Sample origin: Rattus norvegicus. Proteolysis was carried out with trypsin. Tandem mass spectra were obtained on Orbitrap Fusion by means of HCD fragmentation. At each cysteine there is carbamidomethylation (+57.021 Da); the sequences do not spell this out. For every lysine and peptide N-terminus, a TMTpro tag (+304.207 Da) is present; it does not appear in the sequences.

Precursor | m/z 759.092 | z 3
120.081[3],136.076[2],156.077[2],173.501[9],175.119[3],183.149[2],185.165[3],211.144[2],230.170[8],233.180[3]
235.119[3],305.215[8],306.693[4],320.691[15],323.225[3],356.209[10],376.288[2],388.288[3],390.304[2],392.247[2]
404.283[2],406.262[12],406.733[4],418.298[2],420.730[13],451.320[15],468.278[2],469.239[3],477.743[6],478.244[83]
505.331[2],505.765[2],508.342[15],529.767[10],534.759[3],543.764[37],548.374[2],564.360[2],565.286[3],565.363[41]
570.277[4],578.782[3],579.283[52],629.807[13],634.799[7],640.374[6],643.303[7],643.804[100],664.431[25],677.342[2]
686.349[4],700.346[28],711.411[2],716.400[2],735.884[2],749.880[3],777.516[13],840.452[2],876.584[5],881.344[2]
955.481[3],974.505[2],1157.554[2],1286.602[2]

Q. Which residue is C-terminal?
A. Lysine (K)

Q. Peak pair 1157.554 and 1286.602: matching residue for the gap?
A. Gap: 129.048 | Match: glutamate (E) | Residue mass: 129.043

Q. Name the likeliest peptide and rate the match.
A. TPHAEDMAELVIVGGK, 99%

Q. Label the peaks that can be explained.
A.
235.119 internal-PH
305.215 tag ion
320.691 b(3) 2+
356.209 b(4) 2+
406.262 b(1)
420.730 b(5) 2+
451.320 y(1)
469.239 b(6)-H2O 2+
478.244 b(6) 2+
508.342 y(2)
534.759 b(7)-H2O 2+
543.764 b(7) 2+
565.363 y(3)
570.277 b(8)-H2O 2+
579.283 b(8) 2+
634.799 b(9)-H2O 2+
640.374 b(3)
643.804 b(9) 2+
664.431 y(4)
700.346 b(10) 2+
711.411 b(4)
749.880 b(11) 2+
777.516 y(5)
840.452 b(5)
876.584 y(6)
955.481 b(6)
1157.554 b(8)
1286.602 b(9)

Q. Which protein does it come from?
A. Cadherin-13 (Cdh13, F1M7X3), residues 130 to 145.

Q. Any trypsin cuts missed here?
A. The peptide contains none.

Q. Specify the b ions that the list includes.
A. b1, b3, b4, b5, b6, b7, b8, b9, b10 and b11.